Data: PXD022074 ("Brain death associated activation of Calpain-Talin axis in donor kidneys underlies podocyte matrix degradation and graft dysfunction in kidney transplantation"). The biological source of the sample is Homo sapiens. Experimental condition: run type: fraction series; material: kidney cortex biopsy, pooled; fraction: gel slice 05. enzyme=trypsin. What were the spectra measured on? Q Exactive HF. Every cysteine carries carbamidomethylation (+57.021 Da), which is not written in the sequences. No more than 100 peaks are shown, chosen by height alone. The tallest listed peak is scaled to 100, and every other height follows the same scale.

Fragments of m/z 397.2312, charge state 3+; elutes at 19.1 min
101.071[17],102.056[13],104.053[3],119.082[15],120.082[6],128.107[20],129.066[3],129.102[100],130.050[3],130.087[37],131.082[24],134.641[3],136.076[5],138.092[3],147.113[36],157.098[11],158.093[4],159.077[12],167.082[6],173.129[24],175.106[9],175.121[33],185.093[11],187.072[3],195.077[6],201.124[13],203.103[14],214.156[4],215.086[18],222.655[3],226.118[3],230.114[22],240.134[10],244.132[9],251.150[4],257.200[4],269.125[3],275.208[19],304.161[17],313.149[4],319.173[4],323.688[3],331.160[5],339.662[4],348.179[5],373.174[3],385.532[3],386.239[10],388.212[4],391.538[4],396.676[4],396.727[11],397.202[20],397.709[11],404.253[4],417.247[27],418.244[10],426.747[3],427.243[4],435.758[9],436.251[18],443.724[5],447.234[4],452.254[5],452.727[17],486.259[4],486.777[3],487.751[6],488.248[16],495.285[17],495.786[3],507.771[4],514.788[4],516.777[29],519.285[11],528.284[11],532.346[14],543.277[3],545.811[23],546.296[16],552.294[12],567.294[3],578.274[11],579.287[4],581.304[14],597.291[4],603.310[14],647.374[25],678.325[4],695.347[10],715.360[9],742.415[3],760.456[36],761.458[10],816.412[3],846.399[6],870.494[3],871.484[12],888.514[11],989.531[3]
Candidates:
1) VTTQIDKEKK, secure
Mods: none
Precursor error: +0.3 ppm
Matched intensity: 43%
Neutral mass: 1188.672 Da
Fragment assignments: 101.071 = imm(Q), 102.056 = imm(E), 129.102 = y1-H2O, 130.087 = y1-NH3, 147.113 = y1, 173.129 = a2, 201.124 = b2, 257.200 = y2-H2O, 275.208 = y2, 313.149 = internal TTQ-H2O, 331.160 = internal TTQ, 373.174 = internal DKE, 386.239 = y3-H2O, 404.253 = y3, 435.758 = y7-H2O^2, 436.251 = y7-NH3^2, 486.259 = internal IDKE, 486.777 = y8-NH3^2, 495.285 = y8^2, 495.786 = y8^2+i, 532.346 = y4, 545.811 = y9^2, 647.374 = y5, 760.456 = y6, 761.458 = y6+i, 871.484 = y7-NH3, 888.514 = y7